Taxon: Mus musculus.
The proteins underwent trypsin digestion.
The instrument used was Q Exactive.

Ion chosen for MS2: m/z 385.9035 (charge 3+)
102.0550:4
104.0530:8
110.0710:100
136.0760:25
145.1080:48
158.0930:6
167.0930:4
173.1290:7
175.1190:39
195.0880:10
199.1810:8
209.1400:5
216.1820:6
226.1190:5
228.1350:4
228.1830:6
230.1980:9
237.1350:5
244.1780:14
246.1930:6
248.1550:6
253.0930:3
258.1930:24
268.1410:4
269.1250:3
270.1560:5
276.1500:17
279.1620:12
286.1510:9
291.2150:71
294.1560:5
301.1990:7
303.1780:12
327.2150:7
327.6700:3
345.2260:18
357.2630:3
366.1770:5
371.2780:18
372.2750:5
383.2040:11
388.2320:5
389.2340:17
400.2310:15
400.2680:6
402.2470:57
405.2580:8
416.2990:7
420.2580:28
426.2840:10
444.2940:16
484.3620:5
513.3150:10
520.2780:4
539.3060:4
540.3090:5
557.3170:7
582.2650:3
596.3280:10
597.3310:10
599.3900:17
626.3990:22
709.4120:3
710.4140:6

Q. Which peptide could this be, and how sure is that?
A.
1. [+144.1021]-IILDHEK[+144.1021] - 0.99

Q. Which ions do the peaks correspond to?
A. 102.0550 immonium E; 110.0710 immonium H; 145.1080 whole tag; 230.1980 a1+; 253.0930 internal DH; 258.1930 b1+; 270.1560 y3-H2O++; 279.1620 y3++; 291.2150 y1+; 327.6700 y4-H2O++; 366.1770 internal LDH; 371.2780 b2+; 402.2470 y2-H2O+; 420.2580 y2+; 484.3620 b3+; 539.3060 y3-H2O+; 557.3170 y3+; 599.3900 b4+

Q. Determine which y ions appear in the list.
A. y1, y2 and y3.

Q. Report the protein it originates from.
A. Arginine--tRNA ligase, cytoplasmic (Rars1, Q9D0I9), residues 564 to 570.